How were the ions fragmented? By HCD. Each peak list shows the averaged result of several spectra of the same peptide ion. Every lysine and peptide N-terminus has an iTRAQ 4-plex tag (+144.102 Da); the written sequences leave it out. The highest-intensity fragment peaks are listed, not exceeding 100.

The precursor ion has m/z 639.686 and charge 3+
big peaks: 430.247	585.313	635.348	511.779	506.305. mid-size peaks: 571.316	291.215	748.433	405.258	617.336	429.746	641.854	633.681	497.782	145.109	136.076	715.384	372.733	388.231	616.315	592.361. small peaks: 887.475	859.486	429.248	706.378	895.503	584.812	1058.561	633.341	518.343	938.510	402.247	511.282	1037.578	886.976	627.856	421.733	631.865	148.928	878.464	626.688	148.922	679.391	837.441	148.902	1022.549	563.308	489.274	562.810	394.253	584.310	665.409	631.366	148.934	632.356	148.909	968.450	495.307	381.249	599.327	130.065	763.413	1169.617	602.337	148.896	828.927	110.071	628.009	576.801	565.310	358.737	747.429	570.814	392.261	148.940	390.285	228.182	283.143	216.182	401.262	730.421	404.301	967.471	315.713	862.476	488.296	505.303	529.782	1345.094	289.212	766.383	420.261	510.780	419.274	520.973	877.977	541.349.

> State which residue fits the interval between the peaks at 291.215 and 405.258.
The step is 114.043; asparagine (N) has residue mass 114.043 and matches it.

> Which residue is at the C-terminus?
Lysine, written K.

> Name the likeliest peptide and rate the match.
VNKNDYFIETNK
Confidence: high, 99%

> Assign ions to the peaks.
imm Y 136.076, tag ion 145.109, a1+ 216.182, y1+ 291.215, b3++ 315.713, b4++ 372.733, y2-NH3+ 388.231, y2+ 405.258, b5-NH3++ 421.733, b5++ 430.247, y3-H2O+ 488.296, y3-NH3+ 489.274, y3+ 506.305, b6++ 511.779, y7++ 529.782, b7-NH3++ 576.801, b7++ 585.313, int(NKND) 616.315, y4-H2O+ 617.336, b8-NH3++ 633.341, prec-H2O+++ 633.681, y4+ 635.348, b8++ 641.854, b9++ 706.378, y5-H2O+ 730.421, y5+ 748.433, y11-NH3++ 828.927, y11++ 837.441, b5+ 859.486, y6+ 895.503, b6+ 1022.549, y7+ 1058.561, b7+ 1169.617

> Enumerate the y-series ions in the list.
y1, y2, y3, y4, y5, y6, y7 and y11.